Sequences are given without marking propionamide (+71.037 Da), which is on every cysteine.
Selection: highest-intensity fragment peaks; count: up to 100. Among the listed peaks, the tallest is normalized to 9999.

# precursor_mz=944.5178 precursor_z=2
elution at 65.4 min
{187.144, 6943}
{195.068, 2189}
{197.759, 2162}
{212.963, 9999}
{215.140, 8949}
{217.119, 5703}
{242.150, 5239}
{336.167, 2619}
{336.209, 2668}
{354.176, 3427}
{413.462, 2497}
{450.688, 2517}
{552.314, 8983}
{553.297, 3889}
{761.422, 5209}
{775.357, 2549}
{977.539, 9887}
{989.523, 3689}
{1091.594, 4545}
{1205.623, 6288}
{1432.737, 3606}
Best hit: TIIQNLNNPQSIVVHPT
Estimated probability: 99%
Alternatives: nothing close
Calculated monoisotopic mass: 1887.0214 Da | Explained intensity: 68% | Backbone bonds with an ion: 8 of 16 | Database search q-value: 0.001 | Source protein: Low-density lipoprotein receptor-related protein 2 (LRP2, F1N6H1) | Taxon: Bos taurus | Neutral mass: 1887.021 Da | Peptide ends: one end was not made by the enzyme
Explained peaks: y(9) at 977.539; y(5) at 552.314; b(2) at 215.140; a(2) at 187.144; y(11) at 1205.623; y(2) at 217.119; IQ internal at 242.150; y(10) at 1091.594; b(5)-NH3 at 553.297; y(13) at 1432.737; y(3) at 354.176; y(3)-H2O at 336.167

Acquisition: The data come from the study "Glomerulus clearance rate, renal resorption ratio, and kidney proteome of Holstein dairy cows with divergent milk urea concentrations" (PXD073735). Sample: Bos taurus. Experimental condition: strain: German Holstein; material: kidney cortex and medulla; medium: total mixed ration, 15% crude protein. Proteins were subjected to digestion with trypsin. The mass spectrometer was Q Exactive HF.